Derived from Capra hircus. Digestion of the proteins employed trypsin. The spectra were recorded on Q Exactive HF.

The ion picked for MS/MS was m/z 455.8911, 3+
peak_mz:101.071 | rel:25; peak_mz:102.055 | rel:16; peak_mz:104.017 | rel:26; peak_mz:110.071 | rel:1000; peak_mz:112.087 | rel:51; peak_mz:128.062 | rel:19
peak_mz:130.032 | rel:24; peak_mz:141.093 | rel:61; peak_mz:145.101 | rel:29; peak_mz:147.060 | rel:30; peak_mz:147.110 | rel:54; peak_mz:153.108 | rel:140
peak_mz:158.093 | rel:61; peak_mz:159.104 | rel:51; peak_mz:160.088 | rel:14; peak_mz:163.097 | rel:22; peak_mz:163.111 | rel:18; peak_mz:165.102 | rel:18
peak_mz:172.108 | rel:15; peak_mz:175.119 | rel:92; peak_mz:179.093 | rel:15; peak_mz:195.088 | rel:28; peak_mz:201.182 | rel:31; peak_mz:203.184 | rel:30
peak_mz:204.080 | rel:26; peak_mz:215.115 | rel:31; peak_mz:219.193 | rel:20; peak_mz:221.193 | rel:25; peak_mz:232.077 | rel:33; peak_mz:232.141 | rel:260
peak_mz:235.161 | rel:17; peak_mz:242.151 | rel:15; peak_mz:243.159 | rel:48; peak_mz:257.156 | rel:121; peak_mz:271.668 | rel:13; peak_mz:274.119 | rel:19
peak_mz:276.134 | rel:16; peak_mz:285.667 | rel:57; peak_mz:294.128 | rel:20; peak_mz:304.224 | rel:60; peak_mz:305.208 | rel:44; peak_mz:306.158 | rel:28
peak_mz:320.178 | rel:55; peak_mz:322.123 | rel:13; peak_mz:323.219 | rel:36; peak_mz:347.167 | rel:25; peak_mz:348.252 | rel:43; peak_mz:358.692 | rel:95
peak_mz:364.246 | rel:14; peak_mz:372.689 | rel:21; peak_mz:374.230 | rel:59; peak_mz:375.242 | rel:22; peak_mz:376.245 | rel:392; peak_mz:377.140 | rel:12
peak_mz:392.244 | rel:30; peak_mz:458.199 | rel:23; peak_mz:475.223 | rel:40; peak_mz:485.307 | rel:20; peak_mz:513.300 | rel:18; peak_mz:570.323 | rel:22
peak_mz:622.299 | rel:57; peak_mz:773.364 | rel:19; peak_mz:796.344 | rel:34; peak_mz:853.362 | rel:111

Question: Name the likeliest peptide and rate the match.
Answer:
1) [iTRAQ8plex]-AHGC[Propionamide]FQDGR [90%]

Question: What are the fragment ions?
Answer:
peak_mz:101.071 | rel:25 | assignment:immonium Q; peak_mz:102.055 | rel:16 | assignment:unassigned; peak_mz:104.017 | rel:26 | assignment:unassigned; peak_mz:110.071 | rel:1000 | assignment:immonium H; peak_mz:112.087 | rel:51 | assignment:immonium R-NH3; peak_mz:128.062 | rel:19 | assignment:unassigned
peak_mz:130.032 | rel:24 | assignment:unassigned; peak_mz:141.093 | rel:61 | assignment:unassigned; peak_mz:145.101 | rel:29 | assignment:unassigned; peak_mz:147.060 | rel:30 | assignment:unassigned; peak_mz:147.110 | rel:54 | assignment:unassigned; peak_mz:153.108 | rel:140 | assignment:unassigned
peak_mz:158.093 | rel:61 | assignment:y1-NH3; peak_mz:159.104 | rel:51 | assignment:unassigned; peak_mz:160.088 | rel:14 | assignment:unassigned; peak_mz:163.097 | rel:22 | assignment:unassigned; peak_mz:163.111 | rel:18 | assignment:unassigned; peak_mz:165.102 | rel:18 | assignment:unassigned
peak_mz:172.108 | rel:15 | assignment:unassigned; peak_mz:175.119 | rel:92 | assignment:y1; peak_mz:179.093 | rel:15 | assignment:unassigned; peak_mz:195.088 | rel:28 | assignment:int HG; peak_mz:201.182 | rel:31 | assignment:unassigned; peak_mz:203.184 | rel:30 | assignment:unassigned
peak_mz:204.080 | rel:26 | assignment:unassigned; peak_mz:215.115 | rel:31 | assignment:y2-NH3; peak_mz:219.193 | rel:20 | assignment:unassigned; peak_mz:221.193 | rel:25 | assignment:unassigned; peak_mz:232.077 | rel:33 | assignment:unassigned; peak_mz:232.141 | rel:260 | assignment:y2
peak_mz:235.161 | rel:17 | assignment:unassigned; peak_mz:242.151 | rel:15 | assignment:unassigned; peak_mz:243.159 | rel:48 | assignment:unassigned; peak_mz:257.156 | rel:121 | assignment:b2++; peak_mz:271.668 | rel:13 | assignment:unassigned; peak_mz:274.119 | rel:19 | assignment:unassigned
peak_mz:276.134 | rel:16 | assignment:int FQ; peak_mz:285.667 | rel:57 | assignment:b3++; peak_mz:294.128 | rel:20 | assignment:unassigned; peak_mz:304.224 | rel:60 | assignment:unassigned; peak_mz:305.208 | rel:44 | assignment:tag ion; peak_mz:306.158 | rel:28 | assignment:unassigned
peak_mz:320.178 | rel:55 | assignment:unassigned; peak_mz:322.123 | rel:13 | assignment:unassigned; peak_mz:323.219 | rel:36 | assignment:unassigned; peak_mz:347.167 | rel:25 | assignment:y3; peak_mz:348.252 | rel:43 | assignment:a1; peak_mz:358.692 | rel:95 | assignment:unassigned
peak_mz:364.246 | rel:14 | assignment:unassigned; peak_mz:372.689 | rel:21 | assignment:b4++; peak_mz:374.230 | rel:59 | assignment:unassigned; peak_mz:375.242 | rel:22 | assignment:unassigned; peak_mz:376.245 | rel:392 | assignment:b1; peak_mz:377.140 | rel:12 | assignment:unassigned
peak_mz:392.244 | rel:30 | assignment:unassigned; peak_mz:458.199 | rel:23 | assignment:y4-NH3; peak_mz:475.223 | rel:40 | assignment:y4; peak_mz:485.307 | rel:20 | assignment:a2; peak_mz:513.300 | rel:18 | assignment:b2; peak_mz:570.323 | rel:22 | assignment:b3
peak_mz:622.299 | rel:57 | assignment:y5; peak_mz:773.364 | rel:19 | assignment:unassigned; peak_mz:796.344 | rel:34 | assignment:y6; peak_mz:853.362 | rel:111 | assignment:y7